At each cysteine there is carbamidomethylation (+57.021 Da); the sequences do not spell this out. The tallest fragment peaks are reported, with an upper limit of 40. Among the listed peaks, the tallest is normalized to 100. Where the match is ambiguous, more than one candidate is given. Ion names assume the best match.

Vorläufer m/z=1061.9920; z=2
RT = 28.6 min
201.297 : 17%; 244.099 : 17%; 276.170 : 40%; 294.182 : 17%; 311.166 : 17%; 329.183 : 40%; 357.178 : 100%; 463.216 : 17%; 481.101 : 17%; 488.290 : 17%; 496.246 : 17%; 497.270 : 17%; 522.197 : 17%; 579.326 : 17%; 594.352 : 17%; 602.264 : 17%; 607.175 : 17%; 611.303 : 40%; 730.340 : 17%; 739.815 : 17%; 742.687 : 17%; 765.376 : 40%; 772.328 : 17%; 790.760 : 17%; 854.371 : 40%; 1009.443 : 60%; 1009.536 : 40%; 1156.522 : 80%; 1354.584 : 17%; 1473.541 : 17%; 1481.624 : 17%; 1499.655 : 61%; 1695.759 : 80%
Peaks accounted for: 276.170 y2 | 329.183 a3 | 357.178 b3 | 765.376 y7 | 1009.443 y9 | 1156.522 y10 | 1481.624 y13-H2O | 1499.655 y13 | 1695.759 y15
ID: ENIAPVDDIFDETDSSVTR - 90%
Chemical formula: C89H139N23O37; Calculated mass: 2121.9702 Da; Precursor mass error: -0.4 ppm; Share of listed intensity explained: 52%; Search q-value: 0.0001; Order not shown by the fragments: E1-I3, P5-V6, D7-I9, D11-E12, T13-V17, T18-R19

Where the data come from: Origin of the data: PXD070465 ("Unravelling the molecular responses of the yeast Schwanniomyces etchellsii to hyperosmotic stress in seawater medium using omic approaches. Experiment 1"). The sample: organism: Schwanniomyces etchellsii; strain: CECT 11406; material: yeast cells. Enzymatic digestion was performed using trypsin. Acquisition instrument: TripleTOF 6600+.